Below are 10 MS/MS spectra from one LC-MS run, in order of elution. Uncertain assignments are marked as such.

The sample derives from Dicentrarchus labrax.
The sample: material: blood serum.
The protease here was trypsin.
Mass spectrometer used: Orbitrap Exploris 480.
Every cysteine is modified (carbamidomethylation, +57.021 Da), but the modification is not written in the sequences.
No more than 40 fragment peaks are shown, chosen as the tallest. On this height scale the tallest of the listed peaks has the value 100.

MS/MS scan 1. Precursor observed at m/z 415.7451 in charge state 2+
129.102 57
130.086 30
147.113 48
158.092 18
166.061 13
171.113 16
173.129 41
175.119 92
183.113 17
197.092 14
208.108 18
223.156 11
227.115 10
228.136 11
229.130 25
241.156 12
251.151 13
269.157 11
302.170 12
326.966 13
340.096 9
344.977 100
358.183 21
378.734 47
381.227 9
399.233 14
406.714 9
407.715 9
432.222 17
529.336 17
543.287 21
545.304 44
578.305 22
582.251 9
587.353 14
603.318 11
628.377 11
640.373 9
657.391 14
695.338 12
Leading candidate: SREAVIR [0.65] or something else [0.35]
Explained peaks: 175.119: y1, 543.287: b5, 158.092: y1-NH3, 587.353: y5, 227.115: b2-NH3

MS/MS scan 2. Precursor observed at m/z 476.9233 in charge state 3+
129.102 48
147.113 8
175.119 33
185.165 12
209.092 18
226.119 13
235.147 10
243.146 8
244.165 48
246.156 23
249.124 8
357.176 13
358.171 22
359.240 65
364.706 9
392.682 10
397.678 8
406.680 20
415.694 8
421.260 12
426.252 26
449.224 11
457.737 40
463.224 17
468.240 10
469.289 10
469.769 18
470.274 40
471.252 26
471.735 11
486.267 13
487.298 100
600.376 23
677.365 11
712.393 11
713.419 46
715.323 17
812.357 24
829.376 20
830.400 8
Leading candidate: KNAANTKNTQNPK [0.85] or something else [0.15]
Theoretical neutral mass: 1427.7481 Da | Mass error: -0.0 ppm | Bond coverage: 5 of 12 | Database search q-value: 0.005 | Protein match: Crystallin J1A (CRJ1A, E6ZIB3) | Protein positions: 313-325 | Taxon: Dicentrarchus labrax
Explained peaks: 244.165: y2, 129.102: y1-H2O, 471.252: parent-NH3+++, 486.267: y4, 226.119: b2-NH3, 364.706: b7++, 147.113: y1, 243.146: b2

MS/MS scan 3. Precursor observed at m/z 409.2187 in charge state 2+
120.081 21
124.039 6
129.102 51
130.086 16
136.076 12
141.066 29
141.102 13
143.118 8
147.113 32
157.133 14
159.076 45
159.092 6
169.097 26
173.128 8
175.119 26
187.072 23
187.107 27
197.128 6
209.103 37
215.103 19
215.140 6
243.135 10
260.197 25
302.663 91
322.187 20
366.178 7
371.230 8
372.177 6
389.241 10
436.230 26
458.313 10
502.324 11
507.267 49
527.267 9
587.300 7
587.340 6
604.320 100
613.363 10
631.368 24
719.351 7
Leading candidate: EGEIELK [0.40] or EGELELK [0.40] or something else [0.20]
The sequence fits with Ile and with Leu.
Explained peaks, assuming the first: 129.102: y1-H2O, 159.076: a2, 147.113: y1, 260.197: y2, 631.368: y5, 187.072: b2, 130.086: y1-NH3, 502.324: y4, 389.241: y3, 613.363: y5-H2O, 371.230: y3-H2O, 372.177: int(EIE)
Probable co-eluting peptide: VDPANFR (2+), giving 175.119: y1, 215.103: b2, 322.187: y2, 436.230: y3, 507.267: y4, 604.320: y5, 719.351: y6

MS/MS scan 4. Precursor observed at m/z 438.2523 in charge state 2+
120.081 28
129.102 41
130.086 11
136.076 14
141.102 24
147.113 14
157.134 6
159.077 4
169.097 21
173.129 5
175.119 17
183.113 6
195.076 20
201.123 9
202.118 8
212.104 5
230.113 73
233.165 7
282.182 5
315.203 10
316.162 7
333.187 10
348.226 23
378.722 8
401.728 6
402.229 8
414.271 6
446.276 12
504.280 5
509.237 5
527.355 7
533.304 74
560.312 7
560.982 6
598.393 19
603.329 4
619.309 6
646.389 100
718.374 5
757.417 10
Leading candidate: TGAISIWK [0.85] or GTALSWLK [0.10]
Different peptides fit this precursor.
Theoretical neutral mass: 874.4913 Da | Mass error: -1.4 ppm | Bond coverage: 6 of 7 | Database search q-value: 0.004 | Protein match: Transporter (slc6a4b, A0A8C4HH26) | Protein positions: 120-127 | Taxon: Dicentrarchus labrax
Explained peaks, assuming the first: 646.389: y5, 533.304: y4, 230.113: b3, 129.102: y1-H2O, 147.113: y1, 446.276: y3, 130.086: y1-NH3, 333.187: y2, 757.417: y7-NH3, 201.123: int(IS), 202.118: a3, 378.722: y7-H2O++, 316.162: y2-NH3, 183.113: int(IS-H2O), 212.104: b3-H2O, 173.129: int(IS-CO), 159.077: b2

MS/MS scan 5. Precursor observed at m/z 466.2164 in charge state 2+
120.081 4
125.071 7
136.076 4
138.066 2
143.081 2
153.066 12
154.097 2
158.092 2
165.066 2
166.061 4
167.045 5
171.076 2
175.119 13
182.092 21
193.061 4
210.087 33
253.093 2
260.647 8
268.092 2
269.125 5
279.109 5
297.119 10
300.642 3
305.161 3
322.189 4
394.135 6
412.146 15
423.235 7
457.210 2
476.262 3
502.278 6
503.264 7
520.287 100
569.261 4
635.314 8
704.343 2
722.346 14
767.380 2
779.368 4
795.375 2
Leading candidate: not identified

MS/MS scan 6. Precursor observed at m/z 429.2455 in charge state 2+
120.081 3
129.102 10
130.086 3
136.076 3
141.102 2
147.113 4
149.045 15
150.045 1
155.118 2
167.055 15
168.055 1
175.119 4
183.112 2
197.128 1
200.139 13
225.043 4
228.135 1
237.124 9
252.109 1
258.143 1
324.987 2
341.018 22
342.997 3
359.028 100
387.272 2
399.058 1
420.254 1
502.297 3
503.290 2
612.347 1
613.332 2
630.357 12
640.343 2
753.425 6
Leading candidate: NIQDLVR [0.70] or something else [0.30]
Explained peaks: 200.139: a2, 630.357: y5, 175.119: y1, 502.297: y4, 387.272: y3, 613.332: y5-NH3, 612.347: y5-H2O, 228.135: b2

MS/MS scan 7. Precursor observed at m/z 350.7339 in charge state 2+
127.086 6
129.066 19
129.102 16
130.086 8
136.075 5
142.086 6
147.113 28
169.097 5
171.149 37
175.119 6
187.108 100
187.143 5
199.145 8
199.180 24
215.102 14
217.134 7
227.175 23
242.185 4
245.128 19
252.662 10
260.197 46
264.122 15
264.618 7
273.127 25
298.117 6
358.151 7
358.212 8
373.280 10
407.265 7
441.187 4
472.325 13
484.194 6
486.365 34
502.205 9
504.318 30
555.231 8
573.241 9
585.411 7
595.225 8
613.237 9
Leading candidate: unknown

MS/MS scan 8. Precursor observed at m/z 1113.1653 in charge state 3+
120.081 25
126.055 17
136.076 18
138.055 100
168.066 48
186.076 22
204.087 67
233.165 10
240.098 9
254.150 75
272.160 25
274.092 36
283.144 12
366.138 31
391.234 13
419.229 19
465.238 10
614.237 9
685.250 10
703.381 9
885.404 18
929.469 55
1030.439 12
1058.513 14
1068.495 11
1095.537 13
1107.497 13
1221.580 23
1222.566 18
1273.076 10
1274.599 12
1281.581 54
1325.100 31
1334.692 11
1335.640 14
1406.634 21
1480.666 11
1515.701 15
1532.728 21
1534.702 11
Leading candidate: unassigned

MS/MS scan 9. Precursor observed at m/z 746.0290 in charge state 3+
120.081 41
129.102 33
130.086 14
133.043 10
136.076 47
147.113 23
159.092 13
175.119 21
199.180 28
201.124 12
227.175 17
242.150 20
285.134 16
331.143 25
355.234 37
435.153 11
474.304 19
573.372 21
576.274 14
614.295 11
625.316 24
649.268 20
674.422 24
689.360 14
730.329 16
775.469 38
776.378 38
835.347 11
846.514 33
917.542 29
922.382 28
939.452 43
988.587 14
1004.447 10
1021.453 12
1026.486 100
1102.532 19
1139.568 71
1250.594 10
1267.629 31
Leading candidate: YRNTYFVTGIVSWGEGCAR [0.85] or something else [0.15]
Theoretical neutral mass: 2235.0531 Da | Mass error: +5.4 ppm | Bond coverage: 6 of 18 | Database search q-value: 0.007
Explained peaks: 136.076: Y immonium, 120.081: F immonium, 922.382: y8, 175.119: y1, 649.268: y6, 1102.532: b9, 159.092: W immonium, 1021.453: y9, 835.347: y7, 133.043: C(cam) immonium

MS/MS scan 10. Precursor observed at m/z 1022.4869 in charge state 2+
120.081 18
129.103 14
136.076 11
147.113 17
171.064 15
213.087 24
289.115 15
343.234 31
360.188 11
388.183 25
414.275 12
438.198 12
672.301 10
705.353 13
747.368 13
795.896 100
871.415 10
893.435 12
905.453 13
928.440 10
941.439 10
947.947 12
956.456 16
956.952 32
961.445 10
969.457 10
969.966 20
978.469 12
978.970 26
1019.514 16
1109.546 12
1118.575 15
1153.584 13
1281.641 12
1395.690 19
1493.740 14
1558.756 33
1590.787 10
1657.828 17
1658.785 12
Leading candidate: unidentified